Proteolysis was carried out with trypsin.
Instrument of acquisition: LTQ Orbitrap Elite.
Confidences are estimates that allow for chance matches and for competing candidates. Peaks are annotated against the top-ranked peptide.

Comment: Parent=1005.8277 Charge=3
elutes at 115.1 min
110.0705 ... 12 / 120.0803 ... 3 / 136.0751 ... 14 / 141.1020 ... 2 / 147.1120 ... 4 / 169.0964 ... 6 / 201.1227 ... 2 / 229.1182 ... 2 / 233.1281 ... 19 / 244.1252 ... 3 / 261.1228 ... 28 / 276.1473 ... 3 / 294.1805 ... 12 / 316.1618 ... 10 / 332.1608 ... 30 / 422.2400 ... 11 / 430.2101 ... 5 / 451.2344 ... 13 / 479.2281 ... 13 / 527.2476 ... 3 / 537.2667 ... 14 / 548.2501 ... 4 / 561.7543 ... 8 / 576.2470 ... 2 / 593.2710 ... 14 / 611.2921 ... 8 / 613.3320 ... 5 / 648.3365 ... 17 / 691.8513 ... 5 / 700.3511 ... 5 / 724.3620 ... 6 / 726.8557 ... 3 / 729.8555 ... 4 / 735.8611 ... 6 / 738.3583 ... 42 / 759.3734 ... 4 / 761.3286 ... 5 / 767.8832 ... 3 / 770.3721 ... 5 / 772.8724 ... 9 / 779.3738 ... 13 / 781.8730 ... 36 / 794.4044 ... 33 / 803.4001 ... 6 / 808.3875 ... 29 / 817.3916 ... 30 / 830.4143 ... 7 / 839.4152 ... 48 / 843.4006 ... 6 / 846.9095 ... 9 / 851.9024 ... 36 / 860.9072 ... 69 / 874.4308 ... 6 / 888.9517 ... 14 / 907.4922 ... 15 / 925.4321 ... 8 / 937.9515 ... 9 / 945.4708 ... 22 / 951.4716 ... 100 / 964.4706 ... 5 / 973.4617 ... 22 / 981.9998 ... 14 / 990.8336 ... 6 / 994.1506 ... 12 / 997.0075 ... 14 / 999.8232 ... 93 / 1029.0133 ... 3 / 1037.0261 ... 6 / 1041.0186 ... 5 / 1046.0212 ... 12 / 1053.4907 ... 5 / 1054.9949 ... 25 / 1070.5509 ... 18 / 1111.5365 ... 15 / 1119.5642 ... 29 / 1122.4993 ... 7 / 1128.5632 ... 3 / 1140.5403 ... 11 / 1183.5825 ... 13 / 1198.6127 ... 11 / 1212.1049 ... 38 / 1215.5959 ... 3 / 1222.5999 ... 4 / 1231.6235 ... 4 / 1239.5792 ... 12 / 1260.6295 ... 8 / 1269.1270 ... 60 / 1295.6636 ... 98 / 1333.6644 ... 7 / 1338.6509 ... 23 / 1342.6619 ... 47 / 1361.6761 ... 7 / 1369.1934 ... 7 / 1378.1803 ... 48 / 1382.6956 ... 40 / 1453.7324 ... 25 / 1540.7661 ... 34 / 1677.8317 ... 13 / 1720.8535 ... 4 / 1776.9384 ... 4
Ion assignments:
mz,ion
147.1120,y1
294.1805,y2
422.2400,y3
537.2667,y4
794.4044,y7
907.4922,y8
1070.5509,y9
1198.6127,y11
1295.6636,y12
648.3365,y12²⁺
1382.6956,y13
691.8513,y13²⁺
1453.7324,y14
1540.7661,y15
1677.8317,y16
839.4152,y16²⁺
888.9517,y17²⁺
981.9998,y19²⁺
1046.0212,y20²⁺
1119.5642,y21²⁺
1212.1049,y23²⁺
1269.1270,y24²⁺
1342.6619,y25²⁺
1378.1803,y26²⁺
951.4716,y27³⁺
261.1228,b2
332.1608,b3
479.2281,b4
593.2710,b5
1239.5792,b11
1338.6509,b12
738.3583,b13²⁺
781.8730,b14²⁺
817.3916,b15²⁺
860.9072,b16²⁺
937.9515,b18²⁺
973.4617,b19²⁺
1054.9949,b20²⁺
1111.5365,b21²⁺
830.4143,y16-H2O²⁺
1037.0261,y20-H2O²⁺
1333.6644,y25-H2O²⁺
576.2470,b5-NH3
761.3286,b7-NH3
1122.4993,b10-H2O
772.8724,b14-H2O²⁺
808.3875,b15-H2O²⁺
851.9024,b16-H2O²⁺
233.1281,a2
451.2344,a4
999.8232,p-H2O³⁺
141.1020,internal-PA-CO
169.0964,internal-PA
201.1227,internal-SI
229.1182,internal-ID
430.2101,internal-PAFN
110.0705,H immonium
120.0803,F immonium
136.0751,Y immonium
Shortlist:
  YPAFNGQFQSVVHSASPGAYIGSIDQFK, probable, 95%
Formula: C139H199N35O41 | Monoisotopic mass: 3014.4563 Da | Mass error: +1.7 ppm | Share of listed intensity explained: 84% | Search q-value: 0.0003 | Observed mass: 3014.461 Da | Order not shown by the fragments: G6-Q7, S10-V11, G22-I24